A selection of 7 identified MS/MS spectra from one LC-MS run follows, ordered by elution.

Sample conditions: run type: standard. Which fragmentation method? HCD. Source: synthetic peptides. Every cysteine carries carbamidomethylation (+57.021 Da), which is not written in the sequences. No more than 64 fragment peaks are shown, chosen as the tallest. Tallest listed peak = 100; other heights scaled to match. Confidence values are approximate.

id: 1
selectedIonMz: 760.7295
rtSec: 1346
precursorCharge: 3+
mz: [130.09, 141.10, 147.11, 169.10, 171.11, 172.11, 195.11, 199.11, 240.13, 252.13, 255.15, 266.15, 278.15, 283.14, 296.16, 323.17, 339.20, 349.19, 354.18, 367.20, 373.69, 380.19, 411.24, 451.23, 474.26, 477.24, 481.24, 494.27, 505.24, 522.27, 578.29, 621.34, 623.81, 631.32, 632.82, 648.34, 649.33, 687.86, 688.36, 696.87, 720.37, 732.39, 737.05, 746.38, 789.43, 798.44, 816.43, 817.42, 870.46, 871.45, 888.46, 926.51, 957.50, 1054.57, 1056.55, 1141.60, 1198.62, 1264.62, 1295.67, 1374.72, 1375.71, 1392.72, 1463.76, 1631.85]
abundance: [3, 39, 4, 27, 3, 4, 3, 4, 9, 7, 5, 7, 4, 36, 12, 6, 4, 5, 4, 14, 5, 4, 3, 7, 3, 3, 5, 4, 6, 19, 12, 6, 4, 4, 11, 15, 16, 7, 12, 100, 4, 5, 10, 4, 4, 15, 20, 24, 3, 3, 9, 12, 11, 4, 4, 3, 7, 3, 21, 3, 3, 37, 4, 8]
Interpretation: APPTPGQPAAPPGSQGAPRAPTEK 0.98
Mods: none | Chemical formula: C99H158N30O32 | Order not fixed by the main ion series: P5-Q7, G16-A17, P18-A20, P21-E23
Explained peaks: y1 at 147.11, y4 at 474.26, y7 at 798.44, y9 at 926.51, y10 at 1054.57, y11 at 1141.60, y12 at 1198.62, y13 at 1295.67, y13++ at 648.34, y14 at 1392.72, y14++ at 696.87, y15 at 1463.76, y15++ at 732.39, y17 at 1631.85, y17++ at 816.43, y20++ at 957.50, y22++ at 1056.55, y23+++ at 737.05, b2 at 169.10, b3 at 266.15, b4 at 367.20, b7 at 649.33, b8 at 746.38, b9 at 817.42, b10 at 888.46, y1-NH3 at 130.09, y14-H2O at 1374.72, y14-H2O++ at 687.86, y14-NH3++ at 688.36, y18-H2O++ at 871.45, b4-H2O at 349.19, b7-H2O at 631.32, b10-H2O at 870.46, a2 at 141.10, a4 at 339.20, a7 at 621.34, a9 at 789.43, int(PT-CO) at 171.11, int(PP) at 195.11, int(PT) at 199.11, int(PAA) at 240.13, int(PPG) at 252.13, int(PPT-H2O) at 278.15, int(PGQ) at 283.14, int(PPT) at 296.16, int(APPG) at 323.17, int(GQPA) at 354.18, int(PGQP) at 380.19, int(PGQPA) at 451.23, int(PTPGQ) at 481.24, int(PGQPAA) at 522.27, int(PPTPGQ) at 578.29, y14-H2O 13C at 1375.71

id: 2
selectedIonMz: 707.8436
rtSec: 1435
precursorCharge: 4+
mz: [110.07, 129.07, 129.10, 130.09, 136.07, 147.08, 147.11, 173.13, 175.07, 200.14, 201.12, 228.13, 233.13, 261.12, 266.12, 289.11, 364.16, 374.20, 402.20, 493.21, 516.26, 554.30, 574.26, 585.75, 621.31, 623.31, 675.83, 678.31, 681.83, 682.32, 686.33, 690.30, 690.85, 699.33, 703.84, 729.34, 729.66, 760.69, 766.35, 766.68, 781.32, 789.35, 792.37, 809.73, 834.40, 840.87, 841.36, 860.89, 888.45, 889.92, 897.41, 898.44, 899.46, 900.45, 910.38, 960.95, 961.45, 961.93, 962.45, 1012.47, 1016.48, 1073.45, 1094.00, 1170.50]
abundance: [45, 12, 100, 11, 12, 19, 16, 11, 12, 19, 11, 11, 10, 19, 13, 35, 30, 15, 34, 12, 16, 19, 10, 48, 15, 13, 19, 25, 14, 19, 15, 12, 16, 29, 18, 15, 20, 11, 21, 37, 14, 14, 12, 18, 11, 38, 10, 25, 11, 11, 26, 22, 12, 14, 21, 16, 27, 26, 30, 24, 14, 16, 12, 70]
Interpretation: SSNLIQHQSIHADVKPYECKECGK 0.99
Mods: only the fixed ones | Chemical formula: C119H190N36O40S2 | Order not fixed by the main ion series: I5-Q6, H7-Q8, S9-I10, A12-D13, V14-K15, C22-G23
Explained peaks: y1 at 147.11, y3 at 364.16, y4 at 493.21, y5 at 621.31, y6 at 781.32, y6+++ at 261.12, y7 at 910.38, y8 at 1073.45, y9 at 1170.50, y9++ at 585.75, y11++ at 699.33, y13++ at 792.37, y14++ at 860.89, y14+++ at 574.26, y16++ at 960.95, y18+++ at 729.34, y20+++ at 809.73, b2 at 175.07, b3 at 289.11, b4 at 402.20, b11++ at 623.31, y1-H2O at 129.10, y1-NH3 at 130.09, y17-NH3++ at 1016.48, a2 at 147.08, a4 at 374.20, int(SI-CO) at 173.13, int(NL-CO) at 200.14, int(SI) at 201.12, int(NL) at 228.13, int(QH) at 266.12, imm(H) at 110.07, imm(Y) at 136.07

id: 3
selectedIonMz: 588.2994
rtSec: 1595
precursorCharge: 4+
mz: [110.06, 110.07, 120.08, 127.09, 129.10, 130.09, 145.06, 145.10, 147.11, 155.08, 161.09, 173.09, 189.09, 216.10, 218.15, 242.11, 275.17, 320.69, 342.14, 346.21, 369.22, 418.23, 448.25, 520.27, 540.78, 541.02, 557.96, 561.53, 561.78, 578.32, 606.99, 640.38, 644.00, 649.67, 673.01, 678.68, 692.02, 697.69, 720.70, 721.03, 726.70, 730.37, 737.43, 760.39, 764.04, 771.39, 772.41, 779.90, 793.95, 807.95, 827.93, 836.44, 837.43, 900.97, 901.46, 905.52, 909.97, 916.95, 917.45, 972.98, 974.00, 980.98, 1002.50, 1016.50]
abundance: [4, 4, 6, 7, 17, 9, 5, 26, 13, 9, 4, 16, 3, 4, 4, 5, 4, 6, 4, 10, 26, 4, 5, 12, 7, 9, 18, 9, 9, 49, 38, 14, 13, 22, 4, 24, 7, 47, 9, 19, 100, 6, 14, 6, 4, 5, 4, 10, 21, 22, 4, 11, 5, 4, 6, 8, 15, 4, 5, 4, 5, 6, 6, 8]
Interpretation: ATSGSQFLSEARTGARPASEAGAK 0.99
Mods: none | Chemical formula: C97H160N32O36 | Order not fixed by the main ion series: S9-E10, A11-R16, P17-E20
Explained peaks: y1 at 147.11, y2 at 218.15, y3 at 275.17, y4 at 346.21, y8 at 730.37, y14+++ at 448.25, y16++ at 779.90, y16+++ at 520.27, y17++ at 836.44, y17+++ at 557.96, y18++ at 909.97, y18+++ at 606.99, y19++ at 974.00, y19+++ at 649.67, y20+++ at 678.68, y21+++ at 697.69, y22+++ at 726.70, y23+++ at 760.39, b2 at 173.09, y1-H2O at 129.10, y1-NH3 at 130.09, y16-NH3++ at 771.39, y17-NH3++ at 827.93, y18-H2O++ at 900.97, y18-NH3++ at 901.46, b2-H2O at 155.08, b3-H2O at 242.11, a2 at 145.10, int(SG) at 145.06, int(TS-CO) at 161.09, int(TS) at 189.09, int(SQ) at 216.10, imm(F) at 120.08

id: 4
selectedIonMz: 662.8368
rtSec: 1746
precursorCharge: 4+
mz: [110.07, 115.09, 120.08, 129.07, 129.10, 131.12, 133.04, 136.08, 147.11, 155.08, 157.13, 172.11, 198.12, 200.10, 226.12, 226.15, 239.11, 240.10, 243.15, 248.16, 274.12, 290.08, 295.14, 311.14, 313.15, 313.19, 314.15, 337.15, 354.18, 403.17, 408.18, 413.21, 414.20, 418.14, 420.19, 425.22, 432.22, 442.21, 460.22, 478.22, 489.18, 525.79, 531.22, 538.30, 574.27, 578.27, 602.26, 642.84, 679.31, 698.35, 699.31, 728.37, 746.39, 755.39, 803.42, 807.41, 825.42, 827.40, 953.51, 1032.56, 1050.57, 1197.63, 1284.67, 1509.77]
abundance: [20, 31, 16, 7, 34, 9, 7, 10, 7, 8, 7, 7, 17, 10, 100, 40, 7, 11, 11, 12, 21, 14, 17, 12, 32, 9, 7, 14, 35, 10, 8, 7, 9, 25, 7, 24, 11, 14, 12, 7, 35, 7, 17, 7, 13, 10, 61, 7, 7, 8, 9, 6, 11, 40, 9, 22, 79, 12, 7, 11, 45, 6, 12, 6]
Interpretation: ICEQAPQQALPQSFPKPGTQGHTK 0.99
Mods: only the fixed ones | Chemical formula: C115H182N34O36S | Order not fixed by the main ion series: I1-C2, Q7-L10, P11-Q12, G18-H22
Explained peaks: y1 at 147.11, y2 at 248.16, y7 at 728.37, y8 at 825.42, y8++ at 413.21, y9 at 953.51, y10 at 1050.57, y10++ at 525.79, y11 at 1197.63, y12 at 1284.67, y12++ at 642.84, y14 at 1509.77, y14++ at 755.39, b2 at 274.12, b3 at 403.17, b4 at 531.22, b5 at 602.26, b6 at 699.31, y1-H2O at 129.10, y4-NH3 at 425.22, y8-H2O at 807.41, y10-H2O at 1032.56, y13-NH3++ at 698.35, y14-H2O++ at 746.39, y15-NH3++ at 803.42, a5 at 574.27, int(PG) at 155.08, int(QA-CO) at 172.11, int(PQ-CO) at 198.12, int(QA) at 200.10, int(PQ) at 226.12, int(PK) at 226.15, int(HT) at 239.11, int(CE) at 290.08, int(PQS-H2O) at 295.14, int(PQS) at 313.15, int(QAL) at 313.19, int(PQQ) at 354.18, int(CEQ) at 418.14, int(PQSF) at 460.22, int(CEQA) at 489.18, int(PQQAL) at 538.30, int(PGTQGH) at 578.27, imm(H) at 110.07, imm(F) at 120.08, imm(C(cam)) at 133.04

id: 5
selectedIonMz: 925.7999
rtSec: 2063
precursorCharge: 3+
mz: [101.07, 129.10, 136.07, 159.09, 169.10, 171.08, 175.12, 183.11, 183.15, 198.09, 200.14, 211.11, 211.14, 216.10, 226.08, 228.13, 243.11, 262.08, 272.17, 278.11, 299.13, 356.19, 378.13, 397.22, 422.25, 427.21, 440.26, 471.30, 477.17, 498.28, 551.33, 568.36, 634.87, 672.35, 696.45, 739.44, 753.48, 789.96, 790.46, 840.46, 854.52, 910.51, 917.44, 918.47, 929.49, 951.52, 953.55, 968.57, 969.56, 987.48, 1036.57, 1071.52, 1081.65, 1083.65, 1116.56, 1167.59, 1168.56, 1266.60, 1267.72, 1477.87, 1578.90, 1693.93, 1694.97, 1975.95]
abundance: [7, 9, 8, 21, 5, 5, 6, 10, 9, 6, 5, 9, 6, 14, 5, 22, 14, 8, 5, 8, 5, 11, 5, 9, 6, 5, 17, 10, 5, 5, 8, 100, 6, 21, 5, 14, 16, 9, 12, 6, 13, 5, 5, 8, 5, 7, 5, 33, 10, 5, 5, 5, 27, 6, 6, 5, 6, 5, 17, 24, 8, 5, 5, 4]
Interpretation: LNQSTCTNYDTPLWLNTGKPPARK 0.99
Mods: only the fixed ones | Chemical formula: C121H191N35O38S | Order not fixed by the main ion series: L1-N2, S4-T5, T7-Y9, P12-L13, P21-K24
Explained peaks: y4 at 471.30, y5 at 568.36, y6 at 696.45, y7 at 753.48, y8 at 854.52, y9 at 968.57, y10 at 1081.65, y11 at 1267.72, y13 at 1477.87, y13++ at 739.44, y14 at 1578.90, y14++ at 789.96, y15 at 1693.93, y18++ at 1036.57, y19++ at 1116.56, b2 at 228.13, b3 at 356.19, y1-H2O at 129.10, y5-NH3 at 551.33, y9-NH3 at 951.52, b2-NH3 at 211.11, a2 at 200.14, int(PA) at 169.10, int(PL-CO) at 183.15, int(QS-H2O) at 198.09, int(PL) at 211.14, int(QS) at 216.10, int(NQ) at 243.11, int(TC) at 262.08, int(NY) at 278.11, int(PLW) at 397.22, int(PPAR) at 422.25, imm(Q) at 101.07, imm(Y) at 136.07, imm(W) at 159.09, y14++ 13C at 790.46

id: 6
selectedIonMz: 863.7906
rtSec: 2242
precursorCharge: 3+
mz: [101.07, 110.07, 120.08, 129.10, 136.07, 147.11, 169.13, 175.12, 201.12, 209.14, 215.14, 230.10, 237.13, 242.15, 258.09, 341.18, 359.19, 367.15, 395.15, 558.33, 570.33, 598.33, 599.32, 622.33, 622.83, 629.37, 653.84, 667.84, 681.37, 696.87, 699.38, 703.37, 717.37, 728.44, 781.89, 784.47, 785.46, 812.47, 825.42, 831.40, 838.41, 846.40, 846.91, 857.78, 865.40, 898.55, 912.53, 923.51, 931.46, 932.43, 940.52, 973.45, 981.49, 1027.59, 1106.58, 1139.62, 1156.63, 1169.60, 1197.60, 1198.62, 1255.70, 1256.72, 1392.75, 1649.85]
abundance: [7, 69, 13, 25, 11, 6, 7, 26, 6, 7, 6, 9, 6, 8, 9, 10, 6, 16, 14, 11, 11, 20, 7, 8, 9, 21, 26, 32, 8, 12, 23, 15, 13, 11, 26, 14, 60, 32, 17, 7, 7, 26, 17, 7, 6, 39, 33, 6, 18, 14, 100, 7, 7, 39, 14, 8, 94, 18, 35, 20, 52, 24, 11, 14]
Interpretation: RTSPGVTLQPCHVEELGVAGNIVR 0.99
Mods: only the fixed ones | Chemical formula: C110H185N35O35S | Order not fixed by the main ion series: R1-V6, P10-C11, G20-V23
Explained peaks: y1 at 175.12, y5 at 558.33, y6 at 629.37, y7 at 728.44, y8 at 785.46, y9 at 898.55, y10 at 1027.59, y11 at 1156.63, y12 at 1255.70, y13 at 1392.75, y13++ at 696.87, y15 at 1649.85, y15++ at 825.42, b6 at 598.33, b7 at 699.38, b8 at 812.47, b9 at 940.52, b11 at 1197.60, b12++ at 667.84, b13++ at 717.37, b14++ at 781.89, b15++ at 846.40, b17++ at 931.46, y11-NH3 at 1139.62, b7-H2O at 681.37, b7-H2O++ at 341.18, a6 at 570.33, a8 at 784.47, a9 at 912.53, prec-H2O+++ at 857.78, int(VT) at 201.12, int(HV-CO) at 209.14, int(TL) at 215.14, int(HV) at 237.13, int(LQ) at 242.15, int(PCH) at 395.15, imm(Q) at 101.07, imm(H) at 110.07

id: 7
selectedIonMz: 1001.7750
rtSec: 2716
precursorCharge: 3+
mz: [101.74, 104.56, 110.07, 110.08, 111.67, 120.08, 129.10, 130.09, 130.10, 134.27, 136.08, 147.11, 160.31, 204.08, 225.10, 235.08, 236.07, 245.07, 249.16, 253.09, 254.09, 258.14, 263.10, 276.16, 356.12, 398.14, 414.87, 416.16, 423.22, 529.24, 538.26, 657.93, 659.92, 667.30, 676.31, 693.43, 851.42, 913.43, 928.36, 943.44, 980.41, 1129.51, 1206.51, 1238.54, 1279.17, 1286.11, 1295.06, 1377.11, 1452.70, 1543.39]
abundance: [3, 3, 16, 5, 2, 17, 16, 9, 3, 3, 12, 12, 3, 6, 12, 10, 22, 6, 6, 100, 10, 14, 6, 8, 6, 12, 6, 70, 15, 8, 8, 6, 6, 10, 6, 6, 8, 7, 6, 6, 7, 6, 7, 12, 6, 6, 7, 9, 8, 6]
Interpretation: DHYIFYCEGRDPENNLEALEDFEK 0.90
Mods: only the fixed ones | Chemical formula: C132H187N33O46S | Order not fixed by the main ion series: D1-H2, Y6-E17, A18-L19
Explained peaks: y1 at 147.11, y2 at 276.16, y3 at 423.22, y4 at 538.26, y5 at 667.30, y7 at 851.42, b2 at 253.09, b3 at 416.16, b4 at 529.24, b5 at 676.31, y1-H2O at 129.10, y1-NH3 at 130.09, y2-H2O at 258.14, b2-H2O at 235.08, b3-H2O at 398.14, a2 at 225.10, int(DF) at 263.10, imm(H) at 110.07, imm(F) at 120.08, imm(Y) at 136.08